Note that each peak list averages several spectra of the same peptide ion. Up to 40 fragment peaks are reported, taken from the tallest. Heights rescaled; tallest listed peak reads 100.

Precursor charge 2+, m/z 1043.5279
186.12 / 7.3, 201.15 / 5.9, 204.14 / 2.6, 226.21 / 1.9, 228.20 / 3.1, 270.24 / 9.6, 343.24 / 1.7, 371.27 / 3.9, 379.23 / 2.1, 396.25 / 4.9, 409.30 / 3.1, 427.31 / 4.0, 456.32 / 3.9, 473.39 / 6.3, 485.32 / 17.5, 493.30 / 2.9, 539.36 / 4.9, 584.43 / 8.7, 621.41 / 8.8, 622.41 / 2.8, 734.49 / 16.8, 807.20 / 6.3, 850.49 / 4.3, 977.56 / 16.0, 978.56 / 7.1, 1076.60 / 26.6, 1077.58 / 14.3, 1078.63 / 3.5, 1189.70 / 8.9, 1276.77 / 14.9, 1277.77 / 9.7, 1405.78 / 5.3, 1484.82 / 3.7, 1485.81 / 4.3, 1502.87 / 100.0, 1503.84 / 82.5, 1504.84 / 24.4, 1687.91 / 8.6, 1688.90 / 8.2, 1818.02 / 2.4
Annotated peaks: [(621.41, "y5+"), (734.49, "y6+"), (977.56, "y8+"), (1076.60, "y9+"), (1189.70, "y10+"), (1276.77, "y11+"), (1405.78, "y12+"), (1502.87, "y13+"), (1687.91, "y15+"), (270.24, "b3+"), (456.32, "b5+"), (584.43, "b6+"), (1484.82, "y13-H2O+"), (1485.81, "y13-NH3+"), (807.20, "y14-H2O++"), (371.27, "a4+"), (622.41, "y5+ 13C"), (978.56, "y8+ 13C"), (1077.58, "y9+ 13C"), (1277.77, "y11+ 13C"), (1503.84, "y13+ 13C"), (1688.90, "y15+ 13C")]
Proposed peptide: VAVEGQPESIVQDIESMVR (99%)
PTMs: none; Monoisotopic mass: 2085.0412 Da; Order not shown by the fragments: V1-V3, Q12-D13, E15-R19

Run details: The sample was taken from Zea mays. The experiment used HCD for fragmentation. Expect fragment mass errors of up to 0.5 m/z.